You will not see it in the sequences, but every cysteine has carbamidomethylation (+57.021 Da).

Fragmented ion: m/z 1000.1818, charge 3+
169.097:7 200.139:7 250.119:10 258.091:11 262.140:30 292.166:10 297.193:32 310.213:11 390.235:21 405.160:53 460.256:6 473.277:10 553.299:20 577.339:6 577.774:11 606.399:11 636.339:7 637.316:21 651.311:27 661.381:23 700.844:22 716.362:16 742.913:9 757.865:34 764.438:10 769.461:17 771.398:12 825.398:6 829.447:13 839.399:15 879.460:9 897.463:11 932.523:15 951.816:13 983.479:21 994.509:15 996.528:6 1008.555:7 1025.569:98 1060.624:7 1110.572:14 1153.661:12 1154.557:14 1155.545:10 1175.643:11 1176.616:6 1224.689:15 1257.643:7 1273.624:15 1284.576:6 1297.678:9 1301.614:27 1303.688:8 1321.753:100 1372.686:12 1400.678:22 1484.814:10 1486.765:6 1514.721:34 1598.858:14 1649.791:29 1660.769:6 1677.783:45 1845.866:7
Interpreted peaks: y11 at 1321.753 | y8 at 1025.569 | b3 at 405.160 | b14 at 1677.783 | b13 at 1514.721 | b13(2+) at 757.865 | internal PAK at 297.193 | y2 at 262.140 | a14 at 1649.791 | b11(2+) at 651.311 | b11 at 1301.614 | y11(2+) at 661.381 | b12(2+) at 700.844 | b12 at 1400.678 | b8 at 983.479 | y3 at 390.235 | y4 at 553.299 | y5 at 716.362 | y10 at 1224.689 | precursor-17(3+) at 994.509 | b14(2+) at 839.399 | a11 at 1273.624 | y13 at 1598.858 | y6 at 829.447 | y9 at 1153.661 | a12 at 1372.686 | b6 at 771.398 | b10(2+) at 577.774 | internal PAKPVL at 606.399 | internal PVL at 310.213 | b2 at 258.091 | internal PVLY at 473.277 | y12 at 1484.814 | internal YK at 292.166 | internal PVLYYK at 764.438 | y12(2+) at 742.913 | internal PA at 169.097 | internal PVLYY at 636.339 | b16 at 1845.866 | internal AK at 200.139 | y9(2+) at 577.339 | b14-17 at 1660.769 | internal YPAK at 460.256 | b11-17 at 1284.576
Peptide call: CPFPLRPDNGFVNYPAKPVLYYKDK
Est. probability: 99%
Also possible: nothing close
Modifications: only the fixed ones | Molecular formula: C142H208N34O36S | Calculated monoisotopic mass: 2997.5211 Da | Bond coverage: 17 of 24 | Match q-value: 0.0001 | Observed mass: 2997.524 Da

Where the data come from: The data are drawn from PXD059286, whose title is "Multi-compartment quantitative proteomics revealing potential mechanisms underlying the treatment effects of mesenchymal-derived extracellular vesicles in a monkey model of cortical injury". Source organism: Macaca mulatta. Sample conditions: material: depleted plasma; health: cortical injury of primary motor cortex; time: 14 days after injury (before second infusion). Enzyme used for proteolysis: trypsin. The measurements used Orbitrap Fusion Lumos as the mass spectrometer and HCD for fragmentation.